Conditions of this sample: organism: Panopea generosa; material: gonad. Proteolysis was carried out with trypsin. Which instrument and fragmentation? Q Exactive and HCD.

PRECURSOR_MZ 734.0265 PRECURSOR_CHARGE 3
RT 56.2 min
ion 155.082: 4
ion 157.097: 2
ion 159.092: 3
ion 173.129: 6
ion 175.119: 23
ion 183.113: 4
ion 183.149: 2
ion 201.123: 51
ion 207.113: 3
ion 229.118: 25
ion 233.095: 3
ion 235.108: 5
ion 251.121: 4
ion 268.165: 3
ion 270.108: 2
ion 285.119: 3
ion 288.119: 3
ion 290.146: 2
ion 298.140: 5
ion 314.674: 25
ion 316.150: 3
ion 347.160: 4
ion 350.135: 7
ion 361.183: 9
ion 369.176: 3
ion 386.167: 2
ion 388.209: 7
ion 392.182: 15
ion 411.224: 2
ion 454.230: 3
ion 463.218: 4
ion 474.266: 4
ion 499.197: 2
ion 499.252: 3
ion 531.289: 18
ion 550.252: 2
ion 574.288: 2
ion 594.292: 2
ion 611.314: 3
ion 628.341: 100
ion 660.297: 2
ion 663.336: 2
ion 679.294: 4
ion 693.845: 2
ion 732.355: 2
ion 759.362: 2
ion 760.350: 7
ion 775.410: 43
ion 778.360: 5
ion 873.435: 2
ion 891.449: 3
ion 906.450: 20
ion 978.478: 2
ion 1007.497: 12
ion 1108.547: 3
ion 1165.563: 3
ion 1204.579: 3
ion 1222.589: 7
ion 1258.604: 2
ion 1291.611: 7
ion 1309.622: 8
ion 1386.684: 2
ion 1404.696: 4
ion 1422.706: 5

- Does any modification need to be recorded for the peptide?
  Yes: deamidation on N5.

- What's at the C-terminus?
  Arginine, written R.

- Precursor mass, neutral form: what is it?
  Result 2199.058 Da; calc: (m/z − 1.00728) × 3.

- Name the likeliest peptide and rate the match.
  #1 DLYAN[+0.9840]TVLSGGTTMFPGIADR, 95%

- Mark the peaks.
  175.119 y1+ | 290.146 y2+ | 361.183 y3+ | 474.266 y4+ | 531.289 y5+ | 628.341 y6+ | 314.674 y6++ | 775.410 y7+ | 388.209 y7++ | 906.450 y8+ | 1007.497 y9+ | 1108.547 y10+ | 1165.563 y11+ | 1222.589 y12+ | 1309.622 y13+ | 1422.706 y14+ | 229.118 b2+ | 392.182 b3+ | 463.218 b4+ | 679.294 b6+ | 778.360 b7+ | 891.449 b8+ | 978.478 b9+ | 611.314 y6-NH3+ | 574.288 y11-H2O++ | 1204.579 y12-H2O+ | 1291.611 y13-H2O+ | 1404.696 y14-H2O+ | 760.350 b7-H2O+ | 873.435 b8-H2O+ | 201.123 a2+ | 155.082 int PG | 207.113 int YA-CO | 233.095 int TM | 235.108 int YA | 268.165 int PGI | 270.108 int AN[+0.9840]T-H2O | 288.119 int AN[+0.9840]T | 298.140 int N[+0.9840]TV-H2O | 316.150 int N[+0.9840]TV | 350.135 int YAN[+0.9840] | 454.230 int PGIAD